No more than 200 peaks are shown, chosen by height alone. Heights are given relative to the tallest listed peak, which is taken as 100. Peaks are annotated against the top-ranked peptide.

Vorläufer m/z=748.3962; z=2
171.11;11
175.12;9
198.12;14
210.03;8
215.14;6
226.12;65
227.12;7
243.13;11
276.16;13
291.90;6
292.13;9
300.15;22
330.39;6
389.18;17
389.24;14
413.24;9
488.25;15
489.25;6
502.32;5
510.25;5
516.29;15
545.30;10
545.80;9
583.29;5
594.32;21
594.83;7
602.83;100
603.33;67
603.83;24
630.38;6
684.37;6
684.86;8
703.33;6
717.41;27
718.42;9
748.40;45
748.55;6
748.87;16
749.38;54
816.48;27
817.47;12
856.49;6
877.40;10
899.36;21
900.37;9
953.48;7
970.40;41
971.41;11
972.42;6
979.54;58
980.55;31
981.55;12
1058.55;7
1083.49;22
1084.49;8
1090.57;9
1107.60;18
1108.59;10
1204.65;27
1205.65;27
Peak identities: 276.16 y2 +EK; 389.24 y3 +L; 502.32 y4 +I; 630.38 y5 +Q; 717.41 y6 +S; 816.48 y7 +V; 979.54 y8 +Y; 1107.60 y9 +Q; 1204.65 y10 +P; 602.83 y10++; 684.37 y11++ +Y; 292.13 b3 +AGY; 389.18 b4 +P; 1090.57 y9-NH3; 545.30 y9-H2O++; 594.32 y10-NH3++; 748.40 precursor++; 198.12 internal PQ-CO; 215.14 internal LE-CO; 226.12 internal PQ; 243.13 internal LE; 488.25 internal PQYV; 227.12 internal PQ isotope; 489.25 internal PQYV isotope; 545.80 y9-H2O++ isotope; 594.83 y10-NH3++ isotope; 603.33 y10++ isotope; 980.55 y8 isotope; 1205.65 y10 isotope
Proposed peptides:
* AGYPQYVSQILEK | 90%
Elemental formula: C69H106N16O21 | Precursor mass error: +4.0 ppm | Backbone bonds with an ion: 10 of 12 | From protein: Leucine-rich PPR motif-containing protein, mitochondrial (Lrpprc, G3GV47) | Taxon: Cricetulus griseus | Residues whose order the peaks leave open: A1-G2, E12-K13

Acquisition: The sample derives from Cricetulus griseus. Experimental condition: strain: CHO-K1 (monoclonal antibody producing); material: cells; medium: SFM-II; treatment: temperature shift to 31 °C. Proteins were cut into peptides with trypsin. How were the spectra acquired? On Orbitrap Eclipse, using HCD.